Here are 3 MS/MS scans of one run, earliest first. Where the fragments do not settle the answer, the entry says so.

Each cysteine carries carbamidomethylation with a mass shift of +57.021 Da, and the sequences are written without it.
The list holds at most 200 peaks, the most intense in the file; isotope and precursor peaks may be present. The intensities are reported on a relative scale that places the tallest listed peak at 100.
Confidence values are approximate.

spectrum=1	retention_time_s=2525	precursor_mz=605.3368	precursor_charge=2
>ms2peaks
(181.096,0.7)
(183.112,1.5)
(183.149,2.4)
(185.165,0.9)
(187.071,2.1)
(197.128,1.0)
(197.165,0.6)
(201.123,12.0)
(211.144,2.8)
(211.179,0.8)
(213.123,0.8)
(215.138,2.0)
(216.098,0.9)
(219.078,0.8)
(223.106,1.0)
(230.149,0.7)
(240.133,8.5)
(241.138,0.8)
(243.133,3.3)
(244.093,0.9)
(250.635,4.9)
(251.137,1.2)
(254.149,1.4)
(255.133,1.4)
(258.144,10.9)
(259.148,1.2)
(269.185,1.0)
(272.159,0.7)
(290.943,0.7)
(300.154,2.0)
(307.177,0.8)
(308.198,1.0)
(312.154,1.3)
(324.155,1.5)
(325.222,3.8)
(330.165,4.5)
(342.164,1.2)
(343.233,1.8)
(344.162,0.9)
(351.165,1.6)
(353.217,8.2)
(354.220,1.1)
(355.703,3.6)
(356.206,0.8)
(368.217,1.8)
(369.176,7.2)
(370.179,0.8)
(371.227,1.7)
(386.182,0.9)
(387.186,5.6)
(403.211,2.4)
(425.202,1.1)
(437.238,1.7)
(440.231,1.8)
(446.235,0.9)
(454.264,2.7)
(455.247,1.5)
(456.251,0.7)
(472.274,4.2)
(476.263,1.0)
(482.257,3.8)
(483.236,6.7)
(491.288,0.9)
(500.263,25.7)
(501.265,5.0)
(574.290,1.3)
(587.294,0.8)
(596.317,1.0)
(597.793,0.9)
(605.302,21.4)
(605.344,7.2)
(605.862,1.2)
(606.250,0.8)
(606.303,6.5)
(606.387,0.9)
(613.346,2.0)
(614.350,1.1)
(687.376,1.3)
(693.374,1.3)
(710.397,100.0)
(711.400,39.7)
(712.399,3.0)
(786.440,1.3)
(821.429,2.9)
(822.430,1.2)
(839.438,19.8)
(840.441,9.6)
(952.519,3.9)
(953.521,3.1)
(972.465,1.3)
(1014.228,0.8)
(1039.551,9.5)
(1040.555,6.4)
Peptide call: GISLEPLPPMR (prob. 99%)
Calculated monoisotopic mass: 1208.6587 Da
Precursor mass error: +0.3 ppm
Observed mass: 1208.659 Da
Marked peaks: 183.11 is int IS-H2O; 183.15 is int PL-CO; 201.12 is int IS; 211.14 is int PL; 215.14 is int LE-CO; 230.15 is a(3); 240.13 is b(3)-H2O; 241.14 is b(3)-H2O 13C; 243.13 is int LE; 258.14 is b(3); 259.15 is b(3) 13C; 307.18 is y(5)++; 312.15 is int SLE-H2O; 330.17 is int SLE; 343.23 is a(4); 353.22 is b(4)-H2O; 354.22 is b(4)-H2O 13C; 355.70 is y(6)++; 356.21 is y(6)++ 13C; 371.23 is b(4); 386.18 is y(3)-NH3; 403.21 is y(3); 437.24 is int EPLP; 472.27 is a(5); 482.26 is b(5)-H2O; 483.24 is y(4)-NH3; 500.26 is b(5); 501.27 is b(5) 13C; 596.32 is prec-H2O++; 613.35 is y(5); 614.35 is y(5) 13C; 693.37 is y(6)-NH3; 710.40 is b(7); 711.40 is b(7) 13C; 712.40 is b(7) 13C2; 821.43 is y(7)-H2O; 822.43 is y(7)-H2O 13C; 839.44 is y(7); 840.44 is y(7) 13C; 952.52 is y(8); 953.52 is y(8) 13C; 1039.55 is y(9); 1040.56 is y(9) 13C

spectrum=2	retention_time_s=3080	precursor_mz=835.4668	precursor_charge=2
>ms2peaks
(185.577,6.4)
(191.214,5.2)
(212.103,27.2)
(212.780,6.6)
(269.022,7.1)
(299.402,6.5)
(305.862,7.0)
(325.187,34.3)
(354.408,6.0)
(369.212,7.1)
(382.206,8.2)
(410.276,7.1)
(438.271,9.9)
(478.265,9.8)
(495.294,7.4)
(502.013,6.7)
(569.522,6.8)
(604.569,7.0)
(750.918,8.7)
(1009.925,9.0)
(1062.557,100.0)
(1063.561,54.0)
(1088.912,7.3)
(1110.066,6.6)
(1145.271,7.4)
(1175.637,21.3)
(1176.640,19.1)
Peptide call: GLPNILPAALYEAATR (prob. 60%)
Observed mass: 1668.919 Da
Marked peaks: 212.10 is int PN; 325.19 is int LPN; 382.21 is b(4); 438.27 is int LPNI; 478.27 is b(5)-NH3; 495.29 is b(5); 1062.56 is y(10); 1063.56 is y(10) 13C; 1175.64 is y(11); 1176.64 is y(11) 13C

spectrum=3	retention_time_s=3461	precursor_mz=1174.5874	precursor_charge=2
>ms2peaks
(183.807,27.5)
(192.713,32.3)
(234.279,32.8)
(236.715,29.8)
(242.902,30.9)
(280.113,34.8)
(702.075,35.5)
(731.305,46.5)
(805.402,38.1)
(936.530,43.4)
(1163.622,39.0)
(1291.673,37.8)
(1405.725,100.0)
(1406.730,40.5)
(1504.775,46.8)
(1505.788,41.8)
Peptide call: LDGDIGCLVNGAGLAMATMDIIK (prob. 60%)
Observed mass: 2347.160 Da
Marked peaks: 731.31 is b(7); 1163.62 is y(11); 1291.67 is y(13); 1405.73 is y(14); 1406.73 is y(14) 13C; 1504.78 is y(15); 1505.79 is y(15) 13C

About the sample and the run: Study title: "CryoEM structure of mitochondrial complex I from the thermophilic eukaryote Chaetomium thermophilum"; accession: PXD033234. Sample: Thermochaetoides thermophila. Sample details: material: purified mitochondrial complex I. The protease used was trypsin. Instrument used: Orbitrap Fusion Lumos. Fragmentation used: HCD.